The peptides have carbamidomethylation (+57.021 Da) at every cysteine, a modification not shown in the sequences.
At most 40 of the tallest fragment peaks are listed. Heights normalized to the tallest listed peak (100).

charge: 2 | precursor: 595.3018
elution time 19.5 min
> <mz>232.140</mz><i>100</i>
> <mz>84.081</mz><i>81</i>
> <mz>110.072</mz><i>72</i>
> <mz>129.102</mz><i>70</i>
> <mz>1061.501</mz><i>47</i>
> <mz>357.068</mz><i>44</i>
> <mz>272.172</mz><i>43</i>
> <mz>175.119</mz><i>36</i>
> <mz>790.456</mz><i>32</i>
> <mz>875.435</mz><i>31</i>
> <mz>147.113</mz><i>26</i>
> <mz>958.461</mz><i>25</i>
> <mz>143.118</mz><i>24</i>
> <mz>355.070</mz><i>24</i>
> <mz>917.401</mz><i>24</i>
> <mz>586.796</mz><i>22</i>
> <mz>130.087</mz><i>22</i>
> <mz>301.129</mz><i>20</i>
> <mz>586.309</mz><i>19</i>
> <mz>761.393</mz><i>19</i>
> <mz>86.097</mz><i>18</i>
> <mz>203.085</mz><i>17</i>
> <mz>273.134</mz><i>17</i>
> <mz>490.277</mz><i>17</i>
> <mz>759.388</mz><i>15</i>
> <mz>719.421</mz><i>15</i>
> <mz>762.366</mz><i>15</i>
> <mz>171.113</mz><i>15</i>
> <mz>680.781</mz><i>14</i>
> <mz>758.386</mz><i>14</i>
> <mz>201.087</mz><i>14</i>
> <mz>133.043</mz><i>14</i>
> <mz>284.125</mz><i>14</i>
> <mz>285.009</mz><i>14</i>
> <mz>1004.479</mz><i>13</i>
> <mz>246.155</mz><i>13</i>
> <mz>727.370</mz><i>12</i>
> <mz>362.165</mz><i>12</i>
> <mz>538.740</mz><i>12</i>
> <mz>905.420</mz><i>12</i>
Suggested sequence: KGEGGPFVADGR, probability 0.99
Matched intensity: 33%; Bonds covered: 6 of 11; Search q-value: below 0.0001; Protein: Thiolase (FRAAL3420, Q0RK94); Residues: 299-310; Species: Frankia alni; Order not fixed by the main ion series: P6-D10
Annotation:
| m/z | ion |
|---|---|
| 84.08 | imm(K-NH3) |
| 175.12 | y1 |
| 232.14 | y2 |
| 761.39 | y7 |
| 875.44 | y9 |
| 958.46 | b10 |
| 1004.48 | y10 |
| 1061.50 | y11 |

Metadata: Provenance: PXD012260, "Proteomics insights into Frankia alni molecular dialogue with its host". This one is from Frankia alni ACN14a. Conditions of this sample: strain: ACN14a. Digestion was done with trypsin. The experiment used Q Exactive as its mass spectrometer.